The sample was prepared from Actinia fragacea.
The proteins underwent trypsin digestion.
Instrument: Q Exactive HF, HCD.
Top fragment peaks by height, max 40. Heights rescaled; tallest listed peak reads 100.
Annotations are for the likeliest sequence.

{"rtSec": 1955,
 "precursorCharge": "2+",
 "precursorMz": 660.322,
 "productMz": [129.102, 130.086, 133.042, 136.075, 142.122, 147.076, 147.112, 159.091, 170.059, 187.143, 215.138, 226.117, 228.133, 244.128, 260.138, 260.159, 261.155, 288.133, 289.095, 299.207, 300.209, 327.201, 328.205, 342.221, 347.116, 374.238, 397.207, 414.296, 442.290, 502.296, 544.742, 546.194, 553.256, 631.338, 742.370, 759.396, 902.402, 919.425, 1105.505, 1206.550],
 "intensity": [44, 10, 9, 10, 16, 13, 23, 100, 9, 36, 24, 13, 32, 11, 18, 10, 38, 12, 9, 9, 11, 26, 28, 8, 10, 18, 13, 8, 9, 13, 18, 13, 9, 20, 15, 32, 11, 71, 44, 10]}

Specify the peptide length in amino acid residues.
10 residues.

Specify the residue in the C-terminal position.
Lysine [K].

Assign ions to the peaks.
147.112 y1 +K, 261.155 y2 +N, 374.238 y3 +I, 502.296 y4 +Q, 631.338 y5 +E, 759.396 y6 +Q, 919.425 y7 +C(cam), 1105.505 y8 +W, 553.256 y8 2+, 1206.550 y9 +T, 215.138 b2 +LT, 129.102 y1-H2O, 130.086 y1-NH3, 244.128 y2-NH3, 742.370 y6-NH3, 902.402 y7-NH3, 544.742 y8-NH3 2+, 187.143 a2, 228.133 internal-IN, 260.138 internal-TW-CO, 288.133 internal-TW, 289.095 internal-C(cam)Q, 347.116 internal-WC(cam), 546.194 internal-C(cam)QEQ, 133.042 immonium C(cam), 159.091 immonium W

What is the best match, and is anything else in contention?
LTWC(cam)QEQINK
How sure: near certain, 99%

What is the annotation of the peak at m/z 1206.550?
The peak at m/z 1206.550 is y9: the last 9 residues (TWCQEQINK), charge 1+.

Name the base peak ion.
What appears at m/z 159.091 is immonium W, namely the immonium ion of tryptophan.

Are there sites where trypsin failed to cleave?
It has none.

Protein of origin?
Tauropine dehydrogenase-like (LOC116298753, A0A6P8I762, Actinia tenebrosa), residues 363 to 372 (shared; other genes: 1).